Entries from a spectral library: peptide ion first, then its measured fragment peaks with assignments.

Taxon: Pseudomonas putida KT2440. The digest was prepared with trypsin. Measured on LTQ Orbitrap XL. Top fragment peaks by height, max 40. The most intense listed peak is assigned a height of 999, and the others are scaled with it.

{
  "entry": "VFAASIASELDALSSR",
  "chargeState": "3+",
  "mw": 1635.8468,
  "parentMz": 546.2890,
  "peak_mz": [120.081, 129.102, 136.076, 175.119, 199.070, 217.082, 219.149, 229.117, 247.144, 262.151, 318.184, 349.184, 458.240, 462.267, 500.291, 533.305, 571.323, 600.383, 648.331, 761.416, 977.490, 1048.525],
  "h": [516, 28, 123, 183, 56, 111, 376, 25, 291, 88, 64, 566, 89, 392, 95, 713, 101, 64, 999, 499, 130, 65],
  "assignment": ["F immonium", "", "", "y1", "internal SE-H2O", "internal SE", "a2", "internal LD", "b2", "y2", "b3", "y3", "b5-H2O", "y4", "", "y5", "b6-H2O", "", "y6", "y7", "y9", "y10"]
}
Certainty: 0.99